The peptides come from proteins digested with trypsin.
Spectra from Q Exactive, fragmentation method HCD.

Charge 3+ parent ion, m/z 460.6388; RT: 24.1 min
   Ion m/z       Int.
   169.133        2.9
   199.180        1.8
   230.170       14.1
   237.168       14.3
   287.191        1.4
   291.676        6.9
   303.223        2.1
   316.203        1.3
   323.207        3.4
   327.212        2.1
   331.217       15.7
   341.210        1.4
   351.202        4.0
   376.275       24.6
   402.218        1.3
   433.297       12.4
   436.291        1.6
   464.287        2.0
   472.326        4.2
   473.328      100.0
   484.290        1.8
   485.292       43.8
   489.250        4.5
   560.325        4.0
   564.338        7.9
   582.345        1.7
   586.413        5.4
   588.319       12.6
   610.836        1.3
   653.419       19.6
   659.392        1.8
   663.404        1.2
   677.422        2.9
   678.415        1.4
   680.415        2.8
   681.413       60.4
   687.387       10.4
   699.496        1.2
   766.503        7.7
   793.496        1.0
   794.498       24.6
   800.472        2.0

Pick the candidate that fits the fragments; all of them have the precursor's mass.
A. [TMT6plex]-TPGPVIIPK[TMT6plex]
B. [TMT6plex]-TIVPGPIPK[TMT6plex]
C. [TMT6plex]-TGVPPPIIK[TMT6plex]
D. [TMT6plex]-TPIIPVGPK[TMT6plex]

A fits best. Matched ions (b and y): 10 for A, 6 for B, 4 for C and 4 for D.

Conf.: high, 99%
Peak labels:
y2 473.328
b5 681.413
b3 485.292
y1 376.275
b6 794.498
a5 653.419
b1 331.217
y2++ 237.168
cleaved tag 230.170
b4-H2O 564.338
a6 766.503
y3 586.413
internal PGPV 351.202
a1 303.223
internal PGPVI 464.287
b4 582.345
y4 699.496
b5-H2O 663.404